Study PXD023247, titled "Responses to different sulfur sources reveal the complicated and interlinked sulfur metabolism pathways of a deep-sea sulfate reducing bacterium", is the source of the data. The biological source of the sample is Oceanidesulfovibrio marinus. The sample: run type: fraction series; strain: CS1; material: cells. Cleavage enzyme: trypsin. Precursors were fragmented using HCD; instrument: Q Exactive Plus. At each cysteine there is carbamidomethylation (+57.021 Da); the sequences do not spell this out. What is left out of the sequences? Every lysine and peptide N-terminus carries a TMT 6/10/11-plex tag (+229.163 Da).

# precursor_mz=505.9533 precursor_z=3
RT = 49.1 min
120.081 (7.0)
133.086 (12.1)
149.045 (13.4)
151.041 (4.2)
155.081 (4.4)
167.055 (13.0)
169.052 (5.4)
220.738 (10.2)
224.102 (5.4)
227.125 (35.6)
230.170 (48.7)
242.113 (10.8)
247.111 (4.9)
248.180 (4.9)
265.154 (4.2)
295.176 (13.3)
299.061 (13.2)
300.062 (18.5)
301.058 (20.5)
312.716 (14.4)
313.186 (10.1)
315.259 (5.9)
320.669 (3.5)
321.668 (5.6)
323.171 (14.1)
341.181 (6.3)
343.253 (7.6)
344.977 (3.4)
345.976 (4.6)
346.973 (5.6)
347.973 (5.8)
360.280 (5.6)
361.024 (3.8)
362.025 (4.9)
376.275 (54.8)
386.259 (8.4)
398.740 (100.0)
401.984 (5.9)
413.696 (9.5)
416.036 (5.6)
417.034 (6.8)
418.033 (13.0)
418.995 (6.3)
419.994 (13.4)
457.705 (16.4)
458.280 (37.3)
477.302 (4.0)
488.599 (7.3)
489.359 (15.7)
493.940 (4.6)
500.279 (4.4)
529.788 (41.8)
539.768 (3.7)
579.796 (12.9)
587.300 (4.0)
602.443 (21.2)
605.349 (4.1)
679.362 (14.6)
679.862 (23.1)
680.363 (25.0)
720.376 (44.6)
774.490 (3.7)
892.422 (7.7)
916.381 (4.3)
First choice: IDFDGDLLK and a sodium ion in place of a proton (+21.982 Da), position not fixed by the fragments (90%)
Protein: Trigger factor (tig, A0A6P1ZGE1)
Identified fragments: 376.275 [y1], 489.359 [y2], 602.443 [y3], 398.740 [y5++], 529.788 [y7++], 587.300 [y8++], 343.253 [b1], 458.280 [b2], 605.349 [b3], 720.376 [b4], 315.259 [a1], 500.279 [prec-NH3+++], 120.081 [Imm-F], 230.170 [intact tag]